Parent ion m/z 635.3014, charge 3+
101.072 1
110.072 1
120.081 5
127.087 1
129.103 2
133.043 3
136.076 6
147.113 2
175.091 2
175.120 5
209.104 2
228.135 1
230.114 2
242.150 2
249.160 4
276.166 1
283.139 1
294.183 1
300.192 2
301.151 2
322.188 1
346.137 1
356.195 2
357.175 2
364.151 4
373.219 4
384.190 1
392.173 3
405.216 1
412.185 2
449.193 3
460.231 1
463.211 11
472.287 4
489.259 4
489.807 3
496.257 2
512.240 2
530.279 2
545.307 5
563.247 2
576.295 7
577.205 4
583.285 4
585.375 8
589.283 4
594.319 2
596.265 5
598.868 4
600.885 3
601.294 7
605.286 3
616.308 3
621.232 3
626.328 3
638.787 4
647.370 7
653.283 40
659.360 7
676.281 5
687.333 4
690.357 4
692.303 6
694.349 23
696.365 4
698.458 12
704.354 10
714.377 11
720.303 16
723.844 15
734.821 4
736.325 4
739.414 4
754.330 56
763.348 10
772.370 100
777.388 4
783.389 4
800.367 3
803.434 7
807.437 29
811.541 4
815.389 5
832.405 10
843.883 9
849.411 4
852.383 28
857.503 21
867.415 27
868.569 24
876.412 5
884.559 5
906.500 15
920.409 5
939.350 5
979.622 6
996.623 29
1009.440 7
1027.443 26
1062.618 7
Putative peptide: TAQASAALYC(cam)LTGFC(cam)NR (very high)
Monoisotopic mass: 1902.8717 Da; Backbone bonds with an ion: 10 of 16; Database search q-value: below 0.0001; Protein: Apical cap protein 1 (BN1205_095600, B9PK14); Taxon: Toxoplasma gondii; Neutral mass: 1902.882 Da
Ion assignments:
  754.33 y6
  653.28 y5
  867.42 y7
  1027.44 y8
  714.38 b8
  601.29 b7
  1009.44 y8-H2O
  136.08 immonium Y
  120.08 immonium F
  175.12 y1
  596.27 y4
  736.33 y6-H2O
  849.41 y7-H2O
  583.29 b7-H2O
  696.37 b8-H2O
  133.04 immonium C(cam)
  449.19 y3
  301.15 b3
  230.11 internal ASA
  101.07 immonium Q
  283.14 b3-H2O

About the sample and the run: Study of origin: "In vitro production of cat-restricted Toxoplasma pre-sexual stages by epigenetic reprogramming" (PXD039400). The study's record names Homo sapiens and Toxoplasma gondii RH. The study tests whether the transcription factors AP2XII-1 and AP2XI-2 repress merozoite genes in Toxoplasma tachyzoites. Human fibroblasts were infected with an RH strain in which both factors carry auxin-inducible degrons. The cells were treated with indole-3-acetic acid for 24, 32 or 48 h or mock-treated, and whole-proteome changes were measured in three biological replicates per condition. Sample conditions: strain: RH AP2XII-1 mAID / AP2XI-2 mAID; material: infected human foreskin fibroblast cells; genotype: AP2XII-1 and AP2XI-2 conditional double knockdown (auxin-inducible degron); treatment: indole-3-acetic acid (AP2 depletion); time: 48 h; medium: DMEM with 10% fetal bovine serum. Protease: trypsin. Acquisition instrument: Q Exactive HF.